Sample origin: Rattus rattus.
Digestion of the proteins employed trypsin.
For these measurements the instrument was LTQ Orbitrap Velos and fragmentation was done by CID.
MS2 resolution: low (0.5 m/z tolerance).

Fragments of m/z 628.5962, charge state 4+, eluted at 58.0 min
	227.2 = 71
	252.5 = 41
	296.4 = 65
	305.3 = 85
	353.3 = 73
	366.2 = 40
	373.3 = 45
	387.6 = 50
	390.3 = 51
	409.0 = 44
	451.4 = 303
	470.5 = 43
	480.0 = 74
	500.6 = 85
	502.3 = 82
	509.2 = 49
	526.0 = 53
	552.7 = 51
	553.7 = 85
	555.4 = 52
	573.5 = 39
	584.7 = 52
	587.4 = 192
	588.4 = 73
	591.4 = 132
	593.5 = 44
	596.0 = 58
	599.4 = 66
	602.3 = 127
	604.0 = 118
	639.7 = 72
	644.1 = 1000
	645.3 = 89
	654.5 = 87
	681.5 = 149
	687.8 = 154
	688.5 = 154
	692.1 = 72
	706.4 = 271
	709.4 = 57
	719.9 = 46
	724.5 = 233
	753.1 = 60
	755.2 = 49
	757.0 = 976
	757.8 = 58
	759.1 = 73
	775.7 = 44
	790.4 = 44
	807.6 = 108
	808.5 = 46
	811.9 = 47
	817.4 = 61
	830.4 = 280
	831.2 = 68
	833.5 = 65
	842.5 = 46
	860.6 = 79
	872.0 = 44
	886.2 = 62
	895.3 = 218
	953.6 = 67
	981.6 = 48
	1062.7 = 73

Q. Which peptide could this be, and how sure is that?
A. (itraq8)-VIQEGRGELPEFQDGTK(itraq8)
Probability correct: 99%

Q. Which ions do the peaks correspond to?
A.
y_1 451.4
y_3 2+ 305.3
y_4 724.5
y_6 2+ 500.6
b_8 2+ 587.4
b_9 2+ 644.1
b_11 2+ 757.0
b_12 2+ 830.4
y_3-H2O 591.4
y_4-H2O 706.4
y_6-H2O 981.6